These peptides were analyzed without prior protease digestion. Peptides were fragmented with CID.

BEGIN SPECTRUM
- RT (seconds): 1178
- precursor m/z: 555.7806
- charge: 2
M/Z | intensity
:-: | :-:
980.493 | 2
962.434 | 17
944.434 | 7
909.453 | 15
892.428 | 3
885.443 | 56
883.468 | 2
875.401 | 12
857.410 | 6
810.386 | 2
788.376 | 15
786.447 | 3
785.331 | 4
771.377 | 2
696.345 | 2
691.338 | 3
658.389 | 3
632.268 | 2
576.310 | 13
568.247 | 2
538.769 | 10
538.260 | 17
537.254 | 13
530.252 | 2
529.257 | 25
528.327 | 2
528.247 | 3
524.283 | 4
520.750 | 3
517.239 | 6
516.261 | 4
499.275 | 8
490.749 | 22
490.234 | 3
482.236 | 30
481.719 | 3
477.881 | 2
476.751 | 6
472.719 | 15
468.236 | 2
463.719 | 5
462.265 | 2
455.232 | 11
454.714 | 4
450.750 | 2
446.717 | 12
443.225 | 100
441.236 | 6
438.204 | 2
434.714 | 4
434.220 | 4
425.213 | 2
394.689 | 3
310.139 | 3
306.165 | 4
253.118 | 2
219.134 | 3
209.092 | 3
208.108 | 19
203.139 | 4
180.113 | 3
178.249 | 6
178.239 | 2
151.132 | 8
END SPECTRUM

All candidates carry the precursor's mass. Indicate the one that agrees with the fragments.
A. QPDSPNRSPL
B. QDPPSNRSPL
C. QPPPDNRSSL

C, namely QPPPDNRSSL.

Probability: 0.99
Identified fragments: 208.108 = b2-H2O, 209.092 = b2-NH3, 219.134 = y2, 306.165 = y3, 310.139 = int(PPD), 394.689 = b7-NH3++, 434.220 = y8-H2O++, 434.714 = y8-NH3++, 438.204 = b8-NH3++, 443.225 = y8++, 446.717 = b8++, 462.265 = y4, 481.719 = b9-NH3++, 490.234 = b9++, 517.239 = b5-H2O, 576.310 = y5, 632.268 = b6-NH3, 691.338 = y6, 875.401 = b8-NH3, 885.443 = y8, 892.428 = b8, 962.434 = b9-NH3
Probably co-isolated: NPNQNKNVAL/2 at m/z 556.30, with 203.139 = y2, 568.247 = b5, 658.389 = y6, 696.345 = b6, 786.447 = y7, 810.386 = b7, 909.453 = b8, 980.493 = b9